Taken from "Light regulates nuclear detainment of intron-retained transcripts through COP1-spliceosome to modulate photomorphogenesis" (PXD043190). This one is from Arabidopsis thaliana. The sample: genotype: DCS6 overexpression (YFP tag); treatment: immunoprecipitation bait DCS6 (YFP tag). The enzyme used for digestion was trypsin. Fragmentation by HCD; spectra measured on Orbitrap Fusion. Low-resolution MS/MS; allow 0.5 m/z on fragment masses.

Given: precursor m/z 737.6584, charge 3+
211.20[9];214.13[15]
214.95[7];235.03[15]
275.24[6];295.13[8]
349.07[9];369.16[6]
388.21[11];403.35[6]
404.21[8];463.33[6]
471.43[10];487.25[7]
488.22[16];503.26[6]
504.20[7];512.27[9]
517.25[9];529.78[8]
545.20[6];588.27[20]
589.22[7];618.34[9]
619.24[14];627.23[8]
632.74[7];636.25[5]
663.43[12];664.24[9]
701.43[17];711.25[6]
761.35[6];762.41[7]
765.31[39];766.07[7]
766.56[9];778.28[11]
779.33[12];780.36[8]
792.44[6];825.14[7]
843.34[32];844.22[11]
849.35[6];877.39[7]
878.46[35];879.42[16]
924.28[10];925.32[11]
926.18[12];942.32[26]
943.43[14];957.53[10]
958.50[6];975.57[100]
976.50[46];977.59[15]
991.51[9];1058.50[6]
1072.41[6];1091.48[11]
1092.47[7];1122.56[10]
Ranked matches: {"M[Oxidation]SNYDTDVFM[Oxidation]PIFDDIQK": "near certain, 99%"}
Modifications: oxidation on M1 and oxidation on M10 | Elemental formula: C97H143N21O34S2 | Precursor mass error: -0.6 ppm
Explained peaks: b2 = 235.03 | y2 = 275.24 | b3 = 349.07 | y3 = 388.21 | y8²⁺ = 488.22 | y4 = 503.26 | b4 = 512.27 | b9²⁺ = 545.20 | y5 = 618.34 | b5 = 627.23 | b6-NH3 = 711.25 | y6 = 765.31 | b7 = 843.34 | b7 13C = 844.22 | y7 = 878.46 | y7 13C = 879.42 | b8-H2O = 924.28 | b8-NH3 = 925.32 | b8 = 942.32 | b8 13C = 943.43 | y8-H2O = 957.53 | y8 = 975.57 | y8 13C = 976.50 | b9-NH3 = 1072.41 | y9 = 1122.56